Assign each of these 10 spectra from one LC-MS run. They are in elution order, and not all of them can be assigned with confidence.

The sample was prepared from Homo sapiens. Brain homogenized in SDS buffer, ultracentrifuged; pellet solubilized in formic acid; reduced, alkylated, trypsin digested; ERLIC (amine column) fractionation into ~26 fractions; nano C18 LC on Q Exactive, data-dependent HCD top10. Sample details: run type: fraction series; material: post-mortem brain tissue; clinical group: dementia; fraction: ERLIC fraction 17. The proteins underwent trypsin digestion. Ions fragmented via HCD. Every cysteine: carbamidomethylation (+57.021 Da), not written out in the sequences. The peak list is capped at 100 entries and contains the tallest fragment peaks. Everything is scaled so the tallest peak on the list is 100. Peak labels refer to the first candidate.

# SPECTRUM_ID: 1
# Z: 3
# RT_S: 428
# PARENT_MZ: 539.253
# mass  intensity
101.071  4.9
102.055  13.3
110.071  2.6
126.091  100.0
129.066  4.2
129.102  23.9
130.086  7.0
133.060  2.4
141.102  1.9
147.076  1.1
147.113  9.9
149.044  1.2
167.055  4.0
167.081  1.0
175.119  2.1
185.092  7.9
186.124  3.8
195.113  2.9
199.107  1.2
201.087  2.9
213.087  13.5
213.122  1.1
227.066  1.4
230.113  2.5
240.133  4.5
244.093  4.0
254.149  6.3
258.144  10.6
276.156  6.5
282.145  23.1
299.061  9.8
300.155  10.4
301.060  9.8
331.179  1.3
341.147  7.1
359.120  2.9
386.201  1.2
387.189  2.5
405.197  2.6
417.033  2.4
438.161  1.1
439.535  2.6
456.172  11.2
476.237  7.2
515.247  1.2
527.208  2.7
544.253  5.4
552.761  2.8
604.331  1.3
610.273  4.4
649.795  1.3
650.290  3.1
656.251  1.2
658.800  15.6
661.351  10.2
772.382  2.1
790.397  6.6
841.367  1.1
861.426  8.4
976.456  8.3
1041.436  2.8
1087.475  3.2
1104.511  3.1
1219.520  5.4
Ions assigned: {"147.11": "y_1 +K", "276.16": "y_2 +E", "405.20": "y_3 +E", "476.24": "y_4 +A", "604.33": "y_5 +K", "661.35": "y_6 +G", "331.18": "y_6 2+", "790.40": "y_7 +E", "861.43": "y_8 +A", "976.46": "y_9 +D", "1104.51": "y_10 +Q", "552.76": "y_10 2+", "610.27": "y_11 2+ +D", "658.80": "y_12 2+ +P", "439.54": "y_12 3+", "300.16": "b_2 +(+42.01)-EK", "199.11": "b_3 2+ +P", "129.10": "y_1-H2O", "130.09": "y_1-NH3", "258.14": "y_2-H2O", "387.19": "y_3-H2O", "772.38": "y_7-H2O", "1087.48": "y_10-NH3", "544.25": "y_10-NH3 2+", "649.80": "y_12-H2O 2+", "650.29": "y_12-NH3 2+", "282.15": "b_2-H2O", "341.15": "internal-PDQ", "359.12": "internal-DQD", "386.20": "internal-AEGK", "456.17": "internal-PDQD", "527.21": "internal-PDQDA", "656.25": "internal-PDQDAE", "101.07": "imm(Q)", "102.06": "imm(E)"}
ID: (+42.01)-EKPDQDAEGKAEEK
Match confidence: 0.95
Backbone bonds with an ion: 12 of 13
Residues the ladder does not order: E1-K2

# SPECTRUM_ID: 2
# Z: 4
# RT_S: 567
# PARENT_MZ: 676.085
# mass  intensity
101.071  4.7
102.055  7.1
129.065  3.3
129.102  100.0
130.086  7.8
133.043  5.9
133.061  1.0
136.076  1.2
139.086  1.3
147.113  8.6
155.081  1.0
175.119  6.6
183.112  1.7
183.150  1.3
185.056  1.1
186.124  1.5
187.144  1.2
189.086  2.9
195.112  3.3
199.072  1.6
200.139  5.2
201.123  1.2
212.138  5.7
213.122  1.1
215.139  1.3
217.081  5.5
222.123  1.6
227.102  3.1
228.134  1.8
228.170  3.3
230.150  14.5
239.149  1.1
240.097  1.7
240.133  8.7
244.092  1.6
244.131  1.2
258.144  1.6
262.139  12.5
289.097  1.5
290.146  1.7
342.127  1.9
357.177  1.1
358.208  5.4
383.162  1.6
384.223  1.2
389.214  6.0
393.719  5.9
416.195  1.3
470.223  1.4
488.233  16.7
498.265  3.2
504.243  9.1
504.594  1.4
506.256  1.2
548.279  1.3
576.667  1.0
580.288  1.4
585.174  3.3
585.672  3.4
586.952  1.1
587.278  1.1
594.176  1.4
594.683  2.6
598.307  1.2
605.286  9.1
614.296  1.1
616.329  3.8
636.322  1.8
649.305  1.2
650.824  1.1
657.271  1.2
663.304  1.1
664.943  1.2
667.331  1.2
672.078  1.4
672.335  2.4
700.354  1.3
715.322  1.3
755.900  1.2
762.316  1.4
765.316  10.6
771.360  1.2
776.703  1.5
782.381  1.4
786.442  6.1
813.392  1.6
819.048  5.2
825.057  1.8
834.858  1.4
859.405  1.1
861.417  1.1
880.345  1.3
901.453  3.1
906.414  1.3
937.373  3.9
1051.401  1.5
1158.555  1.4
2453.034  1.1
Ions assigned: {"147.11": "y_1 +K", "262.14": "y_2 +D", "488.23": "y_4 +PE", "616.33": "y_5 +K", "786.44": "y_7 +GI", "393.72": "y_7 2+", "901.45": "y_8 +D", "1158.56": "y_10 +EQ", "636.32": "y_11 2+ +I", "586.95": "y_15 3+", "663.30": "y_17 3+ +ND", "650.82": "y_22 4+", "230.15": "b_2 +TK", "358.21": "b_3 +Q", "587.28": "b_10 2+", "129.10": "y_1-H2O", "130.09": "y_1-NH3", "244.13": "y_2-H2O", "470.22": "y_4-H2O", "506.26": "y_9-H2O 2+", "755.90": "y_13-H2O 2+", "813.39": "y_14-H2O 2+", "212.14": "b_2-H2O", "213.12": "b_2-NH3", "342.13": "internal-PED", "357.18": "internal-QVE", "101.07": "imm(Q)", "102.06": "imm(E)"}
ID: TKQVEKNDDDQ(+0.98)KIEQDGIKPEDK
Match confidence: 0.60
Next best: TKQVEKN(+0.98)DDDQKIEQDGIKPEDK (confidence 0.30)
Positional isomers that this scan does not fully resolve.

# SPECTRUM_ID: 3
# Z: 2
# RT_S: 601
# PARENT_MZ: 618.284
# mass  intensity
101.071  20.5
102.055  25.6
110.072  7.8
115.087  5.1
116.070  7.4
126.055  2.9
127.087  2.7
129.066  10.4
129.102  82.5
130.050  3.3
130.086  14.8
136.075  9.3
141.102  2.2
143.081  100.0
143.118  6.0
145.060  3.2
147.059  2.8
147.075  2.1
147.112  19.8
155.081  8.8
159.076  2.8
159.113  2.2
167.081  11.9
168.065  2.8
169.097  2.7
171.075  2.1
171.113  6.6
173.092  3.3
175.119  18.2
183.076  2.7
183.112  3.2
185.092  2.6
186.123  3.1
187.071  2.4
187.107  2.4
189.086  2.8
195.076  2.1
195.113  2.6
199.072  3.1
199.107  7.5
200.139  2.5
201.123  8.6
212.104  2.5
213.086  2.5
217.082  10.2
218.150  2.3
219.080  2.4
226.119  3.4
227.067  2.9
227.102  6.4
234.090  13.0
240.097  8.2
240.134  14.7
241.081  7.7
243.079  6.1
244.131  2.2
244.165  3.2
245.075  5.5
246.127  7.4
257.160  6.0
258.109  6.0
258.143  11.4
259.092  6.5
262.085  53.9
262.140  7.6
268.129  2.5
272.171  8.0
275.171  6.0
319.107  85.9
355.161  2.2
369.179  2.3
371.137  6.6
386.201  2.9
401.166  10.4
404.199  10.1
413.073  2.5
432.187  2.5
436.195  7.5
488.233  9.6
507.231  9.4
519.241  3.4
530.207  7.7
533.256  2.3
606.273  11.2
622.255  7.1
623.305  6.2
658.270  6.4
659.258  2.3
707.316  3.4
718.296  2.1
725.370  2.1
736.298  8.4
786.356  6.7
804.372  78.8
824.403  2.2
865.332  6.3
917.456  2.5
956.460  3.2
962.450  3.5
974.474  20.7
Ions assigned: {"147.11": "y_1 +K", "275.17": "y_2 +Q", "519.24": "y_4 +DE", "606.27": "y_5 +S", "707.32": "y_6 +T", "804.37": "y_7 +P", "917.46": "y_8 +L", "974.47": "y_9 +G", "262.09": "b_2 +(+43.01)-SM", "319.11": "b_3 +G", "432.19": "b_4 +L", "129.10": "y_1-H2O", "130.09": "y_1-NH3", "257.16": "y_2-H2O", "258.14": "y_2-NH3", "386.20": "y_3-H2O", "786.36": "y_7-H2O", "956.46": "y_9-H2O", "234.09": "a_2", "404.20": "a_4", "401.17": "internal-PTSD", "530.21": "internal-PTSDE", "658.27": "internal-PTSDEQ", "101.07": "imm(Q)", "102.06": "imm(E)"}
ID: (+43.01)-SMGLPTSDEQK
Match confidence: 0.99
Backbone bonds with an ion: 8 of 10
Residues the ladder does not order: S1-M2, D8-E9

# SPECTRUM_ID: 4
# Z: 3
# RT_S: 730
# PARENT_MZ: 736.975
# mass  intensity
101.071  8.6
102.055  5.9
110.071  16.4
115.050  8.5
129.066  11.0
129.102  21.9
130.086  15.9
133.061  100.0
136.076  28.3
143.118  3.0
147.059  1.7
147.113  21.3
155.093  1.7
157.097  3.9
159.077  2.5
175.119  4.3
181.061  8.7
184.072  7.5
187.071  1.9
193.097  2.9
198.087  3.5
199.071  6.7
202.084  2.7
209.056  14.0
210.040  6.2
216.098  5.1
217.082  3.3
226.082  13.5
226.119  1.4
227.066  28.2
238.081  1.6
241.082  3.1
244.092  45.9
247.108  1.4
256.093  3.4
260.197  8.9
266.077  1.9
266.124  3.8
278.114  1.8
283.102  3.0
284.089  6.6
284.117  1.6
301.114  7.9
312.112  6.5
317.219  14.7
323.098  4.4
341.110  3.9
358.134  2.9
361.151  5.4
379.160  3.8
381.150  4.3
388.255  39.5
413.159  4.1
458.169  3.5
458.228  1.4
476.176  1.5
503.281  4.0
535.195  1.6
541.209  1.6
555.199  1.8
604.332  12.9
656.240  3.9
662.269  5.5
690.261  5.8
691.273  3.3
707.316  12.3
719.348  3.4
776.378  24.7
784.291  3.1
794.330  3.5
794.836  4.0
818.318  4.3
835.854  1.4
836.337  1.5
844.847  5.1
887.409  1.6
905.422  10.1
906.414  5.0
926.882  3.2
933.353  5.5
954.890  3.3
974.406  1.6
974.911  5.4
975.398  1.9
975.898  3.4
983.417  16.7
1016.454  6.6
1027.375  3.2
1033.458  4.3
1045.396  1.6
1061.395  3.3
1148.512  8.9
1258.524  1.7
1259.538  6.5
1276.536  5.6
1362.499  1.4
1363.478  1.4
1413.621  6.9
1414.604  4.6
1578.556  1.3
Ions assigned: {"147.11": "y_1 +K", "260.20": "y_2 +L", "317.22": "y_3 +G", "388.26": "y_4 +A", "503.28": "y_5 +D", "604.33": "y_6 +T", "776.38": "y_8 +GD", "905.42": "y_9 +E", "1148.51": "y_11 +DQ", "1413.62": "y_13 +HQ", "707.32": "y_13 2+", "933.35": "b_8", "129.10": "y_1-H2O", "130.09": "y_1-NH3", "887.41": "y_9-H2O", "1016.45": "y_10-NH3", "1259.54": "y_12-NH3", "244.09": "internal-DAG", "278.11": "internal-GGY", "379.16": "internal-GGYT", "381.15": "internal-HQD", "101.07": "imm(Q)", "102.06": "imm(E)", "110.07": "imm(H)", "136.08": "imm(Y)"}
ID: (+43.01)-DQGGYTMHQDQEGDTDAGLK
Match confidence: 0.99
Backbone bonds with an ion: 11 of 19
Residues the ladder does not order: D1-M7, D10-Q11, G13-D14

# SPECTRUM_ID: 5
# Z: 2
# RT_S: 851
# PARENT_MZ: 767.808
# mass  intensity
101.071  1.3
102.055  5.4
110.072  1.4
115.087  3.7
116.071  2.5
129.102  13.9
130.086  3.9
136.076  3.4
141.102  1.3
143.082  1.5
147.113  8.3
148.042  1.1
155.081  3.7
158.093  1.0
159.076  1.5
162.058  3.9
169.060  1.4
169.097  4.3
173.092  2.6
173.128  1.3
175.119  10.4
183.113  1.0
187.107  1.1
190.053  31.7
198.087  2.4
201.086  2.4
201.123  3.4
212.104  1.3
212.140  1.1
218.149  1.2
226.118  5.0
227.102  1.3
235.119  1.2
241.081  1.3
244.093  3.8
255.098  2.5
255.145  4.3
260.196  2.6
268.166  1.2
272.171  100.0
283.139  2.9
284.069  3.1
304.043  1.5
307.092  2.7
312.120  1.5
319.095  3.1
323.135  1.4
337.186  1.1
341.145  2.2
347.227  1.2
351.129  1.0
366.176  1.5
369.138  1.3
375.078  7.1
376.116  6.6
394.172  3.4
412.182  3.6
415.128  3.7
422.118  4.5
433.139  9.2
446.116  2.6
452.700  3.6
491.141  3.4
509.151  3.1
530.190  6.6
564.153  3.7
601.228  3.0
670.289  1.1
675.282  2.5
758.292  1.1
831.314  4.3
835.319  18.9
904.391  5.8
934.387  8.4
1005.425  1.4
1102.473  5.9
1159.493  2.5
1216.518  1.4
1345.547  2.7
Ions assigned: {"175.12": "y_1 +R", "272.17": "y_2 +P", "675.28": "y_5 +CQD", "835.32": "y_6 +C", "934.39": "y_7 +V", "1005.43": "y_8 +A", "1102.47": "y_9 +P", "1159.49": "y_10 +G", "1216.52": "y_11 +G", "1345.55": "y_12 +E", "190.05": "b_1 +(+42.01)-M(+15.99)", "319.10": "b_2 +E", "376.12": "b_3 +G", "433.14": "b_4 +G", "530.19": "b_5 +P", "601.23": "b_6 +A", "158.09": "y_1-NH3", "255.15": "y_2-NH3", "255.10": "b_2-CH4SO", "312.12": "b_3-CH4SO", "369.14": "b_4-CH4SO", "415.13": "b_4-H2O", "162.06": "a_1", "141.10": "internal-PA-CO", "155.08": "internal-GP", "169.10": "internal-PA", "212.10": "internal-GGP", "226.12": "internal-GPA", "244.09": "internal-QD", "268.17": "internal-PAV", "283.14": "internal-GGPA", "341.15": "internal-QDP", "564.15": "internal-CCQD", "101.07": "imm(Q)", "102.06": "imm(E)"}
ID: (+42.01)-M(+15.99)EGGPAVCCQDPR
Match confidence: 0.99
Backbone bonds with an ion: 10 of 12
Residues the ladder does not order: C9-D11

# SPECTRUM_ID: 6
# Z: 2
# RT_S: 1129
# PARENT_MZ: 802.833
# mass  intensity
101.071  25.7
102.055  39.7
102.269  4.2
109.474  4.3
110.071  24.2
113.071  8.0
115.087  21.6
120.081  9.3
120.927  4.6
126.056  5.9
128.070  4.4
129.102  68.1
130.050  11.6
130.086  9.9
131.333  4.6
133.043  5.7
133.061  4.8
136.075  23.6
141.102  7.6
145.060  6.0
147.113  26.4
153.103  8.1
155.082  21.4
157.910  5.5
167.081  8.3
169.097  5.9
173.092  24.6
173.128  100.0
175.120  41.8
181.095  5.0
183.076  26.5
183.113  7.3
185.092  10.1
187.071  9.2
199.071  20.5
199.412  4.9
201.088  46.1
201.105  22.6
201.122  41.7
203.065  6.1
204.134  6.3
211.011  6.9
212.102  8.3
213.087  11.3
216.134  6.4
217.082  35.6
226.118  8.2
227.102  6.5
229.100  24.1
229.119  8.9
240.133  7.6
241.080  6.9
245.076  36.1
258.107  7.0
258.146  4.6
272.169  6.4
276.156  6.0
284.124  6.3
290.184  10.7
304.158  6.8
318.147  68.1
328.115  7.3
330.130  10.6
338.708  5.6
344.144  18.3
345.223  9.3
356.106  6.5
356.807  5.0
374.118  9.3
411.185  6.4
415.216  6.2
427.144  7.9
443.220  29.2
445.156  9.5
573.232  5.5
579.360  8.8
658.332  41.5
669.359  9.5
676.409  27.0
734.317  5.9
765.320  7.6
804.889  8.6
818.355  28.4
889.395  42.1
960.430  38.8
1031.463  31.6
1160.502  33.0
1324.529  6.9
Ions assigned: {"175.12": "y_1 +R", "304.16": "y_2 +E", "658.33": "y_5 +PAW", "818.36": "y_6 +C", "889.40": "y_7 +A", "960.43": "y_8 +A", "1031.46": "y_9 +A", "1160.50": "y_10 +E", "201.09": "b_2 +AE", "445.16": "b_4 +N(+0.98)E", "183.08": "b_2-H2O", "427.14": "b_4-H2O", "173.09": "a_2", "330.13": "internal-EEA", "356.11": "internal-EN(+0.98)E-H2O", "374.12": "internal-EN(+0.98)E", "102.06": "imm(E)", "133.04": "imm(C(cam))"}
ID: AEN(+0.98)EEAAACPAWER
Match confidence: 0.99
Backbone bonds with an ion: 9 of 13
Residues the ladder does not order: A1-E2, N3-E4, P10-W12

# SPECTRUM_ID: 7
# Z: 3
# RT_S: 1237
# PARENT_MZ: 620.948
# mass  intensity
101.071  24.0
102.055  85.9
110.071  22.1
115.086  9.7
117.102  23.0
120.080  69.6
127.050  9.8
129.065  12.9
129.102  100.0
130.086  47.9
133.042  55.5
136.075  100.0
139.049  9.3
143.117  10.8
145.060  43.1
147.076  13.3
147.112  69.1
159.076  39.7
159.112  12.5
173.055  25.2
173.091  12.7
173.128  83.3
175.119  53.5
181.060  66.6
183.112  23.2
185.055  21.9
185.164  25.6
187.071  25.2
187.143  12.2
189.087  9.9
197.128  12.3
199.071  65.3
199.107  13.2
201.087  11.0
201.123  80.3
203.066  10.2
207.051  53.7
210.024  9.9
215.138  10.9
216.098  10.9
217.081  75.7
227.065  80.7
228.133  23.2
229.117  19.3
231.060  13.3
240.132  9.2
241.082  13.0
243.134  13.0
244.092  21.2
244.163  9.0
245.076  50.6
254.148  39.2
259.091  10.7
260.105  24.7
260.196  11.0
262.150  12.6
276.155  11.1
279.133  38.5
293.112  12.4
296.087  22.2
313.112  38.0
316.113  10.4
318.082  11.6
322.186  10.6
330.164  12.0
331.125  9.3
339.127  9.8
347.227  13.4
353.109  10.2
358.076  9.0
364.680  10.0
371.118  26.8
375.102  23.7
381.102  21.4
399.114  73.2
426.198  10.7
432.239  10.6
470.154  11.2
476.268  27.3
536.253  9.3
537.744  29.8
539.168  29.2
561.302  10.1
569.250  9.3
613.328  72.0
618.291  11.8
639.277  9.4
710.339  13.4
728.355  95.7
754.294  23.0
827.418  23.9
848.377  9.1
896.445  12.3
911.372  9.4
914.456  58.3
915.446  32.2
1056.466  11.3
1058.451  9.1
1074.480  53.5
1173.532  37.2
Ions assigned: {"147.11": "y_1 +K", "260.20": "y_2 +L", "347.23": "y_3 +S", "476.27": "y_4 +E", "613.33": "y_5 +H", "728.36": "y_6 +N(+0.98)", "364.68": "y_6 2+", "827.42": "y_7 +V", "914.46": "y_8 +S", "1074.48": "y_9 +C", "537.74": "y_9 2+", "245.08": "b_2 +ED", "129.10": "y_1-H2O", "130.09": "y_1-NH3", "710.34": "y_6-H2O", "896.45": "y_8-H2O", "1056.47": "y_9-H2O", "227.07": "b_2-H2O", "399.11": "b_4-H2O", "470.15": "b_5-H2O", "102.06": "a_1", "217.08": "a_2", "216.10": "internal-GAS", "244.09": "internal-DGA", "330.16": "internal-ESL", "331.13": "internal-DGAS", "110.07": "imm(H)", "133.04": "imm(C(cam))"}
ID: EDDGASIVCSVN(+0.98)HESLK
Match confidence: 0.99
Backbone bonds with an ion: 10 of 16
Residues the ladder does not order: E1-D2, D3-V8

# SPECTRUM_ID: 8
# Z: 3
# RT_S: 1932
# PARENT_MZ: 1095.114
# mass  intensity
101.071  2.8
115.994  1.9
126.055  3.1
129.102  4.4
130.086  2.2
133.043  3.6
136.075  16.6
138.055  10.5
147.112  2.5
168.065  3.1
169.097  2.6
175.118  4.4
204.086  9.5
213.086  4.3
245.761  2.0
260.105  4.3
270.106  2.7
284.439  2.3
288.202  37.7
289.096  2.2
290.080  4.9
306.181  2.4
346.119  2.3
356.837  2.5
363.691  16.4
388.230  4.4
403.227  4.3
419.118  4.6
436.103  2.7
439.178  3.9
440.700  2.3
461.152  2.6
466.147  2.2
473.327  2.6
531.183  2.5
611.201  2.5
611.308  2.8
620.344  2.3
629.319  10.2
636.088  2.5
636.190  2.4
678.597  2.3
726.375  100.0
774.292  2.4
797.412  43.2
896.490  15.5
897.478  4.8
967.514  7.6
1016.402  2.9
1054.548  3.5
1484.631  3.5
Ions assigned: {"175.12": "y_1 +R", "288.20": "y_2 +L", "403.23": "y_3 +D", "629.32": "y_5 +PE", "726.38": "y_6 +P", "363.69": "y_6 2+", "797.41": "y_7 +A", "896.49": "y_8 +V", "967.51": "y_9 +A", "1054.55": "y_10 +S", "346.12": "b_3 +GQC", "611.31": "y_5-H2O", "169.10": "internal-AP", "213.09": "internal-PD", "260.11": "internal-CV", "270.11": "internal-GPD", "289.10": "internal-QC", "290.08": "internal-CE", "419.12": "internal-CEE", "439.18": "internal-PPED", "531.18": "internal-PDCSA", "101.07": "imm(Q)", "133.04": "imm(C(cam))", "136.08": "imm(Y)"}
ID: GQCEEGLCVCEEGYQ(+0.98)GPDCSAVAPPEDLR
Match confidence: 0.85
Next best: another sequence or form (confidence 0.15)
Backbone bonds with an ion: 10 of 28
Residues the ladder does not order: G1-C3, E4-C19, P25-E26

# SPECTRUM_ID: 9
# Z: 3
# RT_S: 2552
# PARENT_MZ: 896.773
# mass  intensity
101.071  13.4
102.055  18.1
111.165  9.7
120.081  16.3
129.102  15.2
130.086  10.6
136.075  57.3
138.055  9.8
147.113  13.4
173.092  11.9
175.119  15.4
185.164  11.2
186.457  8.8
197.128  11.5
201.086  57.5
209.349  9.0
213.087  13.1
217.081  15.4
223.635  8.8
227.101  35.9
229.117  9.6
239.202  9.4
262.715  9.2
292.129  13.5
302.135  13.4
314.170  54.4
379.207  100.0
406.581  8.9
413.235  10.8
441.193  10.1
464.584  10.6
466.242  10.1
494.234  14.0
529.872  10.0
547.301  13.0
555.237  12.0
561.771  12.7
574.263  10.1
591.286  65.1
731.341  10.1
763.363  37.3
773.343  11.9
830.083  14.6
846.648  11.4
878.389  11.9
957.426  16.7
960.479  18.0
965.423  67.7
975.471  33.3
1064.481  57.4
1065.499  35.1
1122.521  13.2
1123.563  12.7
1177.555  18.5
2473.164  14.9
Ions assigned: {"175.12": "y_1 +R", "379.21": "y_3 +GF", "494.23": "y_4 +D", "591.29": "y_5 +P", "763.36": "y_7 +AT", "878.39": "y_8 +D", "965.42": "y_9 +S", "1064.48": "y_10 +V", "1177.56": "y_11 +L", "201.09": "b_2 +AE", "314.17": "b_3 +I", "413.24": "b_4 +V", "574.26": "y_5-NH3", "173.09": "a_2", "213.09": "internal-PD", "227.10": "internal-EP", "229.12": "internal-EV", "302.14": "internal-TEA", "441.19": "internal-PEVD", "555.24": "internal-PEVDN", "102.06": "imm(E)", "120.08": "imm(F)"}
ID: AEIVTEAEPEVDNLLVSDATPDGFR isolated at M+1
Match confidence: 0.90
Backbone bonds with an ion: 12 of 24
Residues the ladder does not order: A1-E2, T5-L14, A19-T20, G23-F24

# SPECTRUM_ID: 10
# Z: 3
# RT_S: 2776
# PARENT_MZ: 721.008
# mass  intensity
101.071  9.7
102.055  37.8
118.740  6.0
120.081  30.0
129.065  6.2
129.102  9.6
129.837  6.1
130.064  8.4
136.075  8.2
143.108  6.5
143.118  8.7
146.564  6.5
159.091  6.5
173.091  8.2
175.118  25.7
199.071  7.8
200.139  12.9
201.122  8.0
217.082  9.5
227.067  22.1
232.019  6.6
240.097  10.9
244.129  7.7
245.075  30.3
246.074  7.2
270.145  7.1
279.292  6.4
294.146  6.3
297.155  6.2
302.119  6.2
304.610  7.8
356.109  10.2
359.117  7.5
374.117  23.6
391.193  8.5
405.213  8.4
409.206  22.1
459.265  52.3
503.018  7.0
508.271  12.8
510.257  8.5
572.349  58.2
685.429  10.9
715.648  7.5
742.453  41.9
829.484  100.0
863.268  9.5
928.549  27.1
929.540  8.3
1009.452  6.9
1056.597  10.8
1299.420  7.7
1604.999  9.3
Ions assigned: {"175.12": "y_1 +R", "459.27": "y_4 +GNL", "572.35": "y_5 +I", "685.43": "y_6 +I", "742.45": "y_7 +G", "829.48": "y_8 +S", "928.55": "y_9 +V", "245.08": "b_2 +EN(+0.98)", "374.12": "b_3 +E", "863.27": "b_7", "227.07": "b_2-H2O", "356.11": "b_3-H2O", "102.06": "a_1", "217.08": "a_2", "244.13": "internal-VSG", "359.12": "internal-DEN", "101.07": "imm(Q)"}
ID: EN(+0.98)EMDENLEQVSGIIGNLR
Match confidence: 0.99
Backbone bonds with an ion: 10 of 18
Residues the ladder does not order: E1-N2, M4-N7, L8-Q10, G16-L18